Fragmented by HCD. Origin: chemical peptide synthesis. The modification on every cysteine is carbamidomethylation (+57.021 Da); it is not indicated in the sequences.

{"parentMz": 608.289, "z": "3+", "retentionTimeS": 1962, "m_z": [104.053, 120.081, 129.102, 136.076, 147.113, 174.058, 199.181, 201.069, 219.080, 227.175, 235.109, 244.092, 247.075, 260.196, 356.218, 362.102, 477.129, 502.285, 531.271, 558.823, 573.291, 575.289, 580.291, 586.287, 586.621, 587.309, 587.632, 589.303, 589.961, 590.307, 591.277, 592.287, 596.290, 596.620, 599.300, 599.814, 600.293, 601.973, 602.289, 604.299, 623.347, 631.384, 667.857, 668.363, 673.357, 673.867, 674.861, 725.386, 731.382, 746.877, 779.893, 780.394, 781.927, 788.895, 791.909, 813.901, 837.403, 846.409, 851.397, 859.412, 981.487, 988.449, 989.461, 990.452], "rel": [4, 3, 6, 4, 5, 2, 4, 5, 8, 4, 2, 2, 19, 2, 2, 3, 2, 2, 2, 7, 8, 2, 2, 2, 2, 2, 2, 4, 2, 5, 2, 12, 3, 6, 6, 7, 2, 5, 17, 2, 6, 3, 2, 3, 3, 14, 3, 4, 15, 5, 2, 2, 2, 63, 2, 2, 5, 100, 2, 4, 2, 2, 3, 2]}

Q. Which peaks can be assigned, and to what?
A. 147.11 (y1 +K) | 260.20 (y2 +L) | 631.38 (y6) | 502.29 (y9 2+ +RTD) | 558.82 (y10 2+ +L) | 623.35 (y11 2+ +E) | 673.87 (y12 2+ +T) | 731.38 (y13 2+ +D) | 788.90 (y14 2+ +D) | 846.41 (y15 2+ +D) | 247.08 (b2 +MD) | 362.10 (b3 +D) | 477.13 (b4 +D) | 129.10 (y1-H2O) | 779.89 (y14-H2O 2+) | 837.40 (y15-H2O 2+) | 219.08 (a2) | 602.29 (precursor-H2O 3+) | 199.18 (LL-CO internal) | 227.18 (LL internal) | 104.05 (Imm-M) | 780.39 (y14-H2O 2+ iso1)

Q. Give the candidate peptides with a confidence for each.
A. MDDDTELRTDGNSLLK, probability 99%